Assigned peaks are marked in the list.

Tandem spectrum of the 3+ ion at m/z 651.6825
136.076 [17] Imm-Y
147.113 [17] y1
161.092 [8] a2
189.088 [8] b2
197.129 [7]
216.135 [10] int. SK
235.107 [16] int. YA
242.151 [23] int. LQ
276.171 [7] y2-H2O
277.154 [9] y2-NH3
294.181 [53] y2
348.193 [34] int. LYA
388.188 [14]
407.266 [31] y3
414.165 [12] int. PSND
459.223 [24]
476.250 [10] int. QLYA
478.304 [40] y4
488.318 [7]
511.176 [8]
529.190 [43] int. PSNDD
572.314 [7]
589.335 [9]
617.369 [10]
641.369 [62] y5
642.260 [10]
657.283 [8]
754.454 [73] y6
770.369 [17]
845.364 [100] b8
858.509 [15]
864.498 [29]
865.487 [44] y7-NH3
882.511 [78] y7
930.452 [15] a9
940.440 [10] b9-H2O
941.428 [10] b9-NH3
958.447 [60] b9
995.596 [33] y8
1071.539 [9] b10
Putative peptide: TSKPSNDDLLQLYALFK - 99%
Theoretical neutral mass: 1952.0255 Da | Species: Verticillium dahliae | Observed mass: 1952.026 Da | Order not fixed by the main ion series: T1-S2, K3-D8

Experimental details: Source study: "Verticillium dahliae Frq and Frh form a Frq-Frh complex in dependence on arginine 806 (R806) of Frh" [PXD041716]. The analysed material came from Verticillium dahliae JR2. Sample conditions: strain: JR2; material: mycelium; medium: simulated xylem medium; time: 2 days; extract: GFP pull-down eluate. The peptides come from proteins digested with trypsin. MS used: Q Exactive HF. The software merged each recognised isotope cluster into one peak at charge 1.